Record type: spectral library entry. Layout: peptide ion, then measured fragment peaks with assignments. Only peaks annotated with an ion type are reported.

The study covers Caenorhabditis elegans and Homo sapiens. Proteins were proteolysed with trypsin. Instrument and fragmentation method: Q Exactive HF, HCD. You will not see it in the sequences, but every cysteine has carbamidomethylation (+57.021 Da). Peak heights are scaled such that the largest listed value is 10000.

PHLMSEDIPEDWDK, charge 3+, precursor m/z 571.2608
  add_peak(129.102, 1611) <y1-H2O+>
  add_peak(130.086, 1917) <y1-NH3+>
  add_peak(147.113, 2451) <y1+>
  add_peak(159.092, 5039) <immonium W>
  add_peak(199.108, 1874) <PE-CO internal>
  add_peak(201.124, 1256) <DI-CO internal>
  add_peak(217.081, 908) <SE internal>
  add_peak(227.103, 1853) <PE internal>
  add_peak(229.118, 1155) <DI internal>
  add_peak(235.119, 10000) <b2+>
  add_peak(251.150, 781) <HL internal>
  add_peak(262.139, 1848) <y2+>
  add_peak(302.113, 611) <DW internal>
  add_peak(332.111, 873) <SED internal>
  add_peak(342.130, 3652) <PED internal>
  add_peak(348.203, 2935) <b3+>
  add_peak(395.174, 6909) <y6++>
  add_peak(405.677, 796) <b7++>
  add_peak(448.221, 2539) <y3+>
  add_peak(479.245, 1478) <b4+>
  add_peak(563.247, 2544) <y4+>
  add_peak(566.274, 757) <b5+>
  add_peak(643.234, 2554) <PEDWD internal>
  add_peak(695.317, 1362) <b6+>
  add_peak(789.342, 9131) <y6+>
  add_peak(810.345, 7466) <b7+>
Posterior probability: 99%

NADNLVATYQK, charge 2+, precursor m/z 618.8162
  add_peak(86.097, 10000) <immonium L/I>
  add_peak(87.056, 1174) <a1+>
  add_peak(88.040, 1029) <immonium D>
  add_peak(101.072, 1536) <immonium Q>
  add_peak(129.102, 3245) <y1-H2O+>
  add_peak(130.087, 2365) <y1-NH3+>
  add_peak(136.076, 4810) <immonium Y>
  add_peak(147.113, 3982) <y1+>
  add_peak(158.092, 2245) <a2+>
  add_peak(169.061, 1098) <b2-NH3+>
  add_peak(186.088, 2358) <b2+>
  add_peak(257.161, 1439) <y2-H2O+>
  add_peak(258.143, 1678) <y2-NH3+>
  add_peak(275.171, 670) <y2+>
  add_peak(283.104, 646) <b3-H2O+>
  add_peak(403.229, 684) <y7-NH3++>
  add_peak(438.232, 651) <y3+>
  add_peak(539.278, 759) <y4+>
  add_peak(610.323, 1464) <y5+>
  add_peak(709.385, 948) <y6+>
Posterior probability: 99%

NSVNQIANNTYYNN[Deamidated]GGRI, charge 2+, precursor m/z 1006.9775
  add_peak(174.087, 1014) <a2+>
  add_peak(184.072, 917) <b2-H2O+>
  add_peak(187.108, 483) <SV internal>
  add_peak(202.083, 2974) <b2+>
  add_peak(214.119, 529) <VN internal>
  add_peak(243.109, 3464) <NQ internal>
  add_peak(283.139, 2318) <b3-H2O+>
  add_peak(284.122, 1057) <b3-NH3+>
  add_peak(301.150, 3376) <b3+>
  add_peak(342.177, 1058) <VNQ internal>
  add_peak(345.225, 614) <y3+>
  add_peak(402.246, 10000) <y4+>
  add_peak(415.193, 1359) <b4+>
  add_peak(500.254, 584) <y5-NH3+>
  add_peak(517.274, 3337) <y5+>
  add_peak(526.224, 1681) <b5-NH3+>
  add_peak(543.252, 1877) <b5+>
  add_peak(614.291, 652) <y6-NH3+>
  add_peak(631.315, 1967) <y6+>
  add_peak(639.308, 799) <b6-NH3+>
  add_peak(656.337, 618) <b6+>
  add_peak(794.380, 2405) <y7+>
  add_peak(957.441, 1885) <y8+>
  add_peak(1058.483, 1329) <y9+>
  add_peak(1155.495, 548) <y10-NH3+>
  add_peak(1172.524, 1107) <y10+>
  add_peak(1269.552, 775) <y11-NH3+>
  add_peak(1286.571, 2771) <y11+>
  add_peak(1340.579, 1398) <y12-NH3+>
  add_peak(1357.611, 6631) <y12+>
  add_peak(1453.671, 637) <y13-NH3+>
  add_peak(1470.708, 2167) <y13+>
  add_peak(1695.764, 522) <y15-NH3+>
  add_peak(1712.793, 1354) <y15+>
Posterior probability: 99%

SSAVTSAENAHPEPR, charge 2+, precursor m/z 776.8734
  add_peak(110.072, 1503) <immonium H>
  add_peak(143.118, 1028) <AV-CO internal>
  add_peak(157.061, 1640) <b2-H2O+>
  add_peak(171.113, 1248) <AV internal>
  add_peak(175.071, 991) <b2+>
  add_peak(175.119, 2658) <y1+>
  add_peak(201.124, 1763) <VT internal>
  add_peak(228.098, 9795) <b3-H2O+>
  add_peak(246.109, 7656) <b3+>
  add_peak(258.145, 1000) <SAV internal>
  add_peak(272.172, 8833) <y2+>
  add_peak(317.182, 2119) <a4+>
  add_peak(345.175, 1940) <b4+>
  add_peak(401.212, 834) <y3+>
  add_peak(428.213, 756) <b5-H2O+>
  add_peak(446.224, 992) <b5+>
  add_peak(498.269, 10000) <y4+>
  add_peak(554.263, 797) <y10++>
  add_peak(604.786, 2574) <y11++>
  add_peak(635.325, 3723) <y5+>
  add_peak(654.316, 1134) <y12++>
  add_peak(706.367, 1434) <y6+>
  add_peak(767.867, 1006) <precursor-H2O++>
  add_peak(820.403, 2097) <y7+>
  add_peak(949.454, 2751) <y8+>
  add_peak(1020.491, 3098) <y9+>
  add_peak(1055.469, 1113) <b11+>
  add_peak(1107.520, 5898) <y10+>
  add_peak(1208.564, 9795) <y11+>
  add_peak(1307.625, 967) <y12+>
Posterior probability: 99%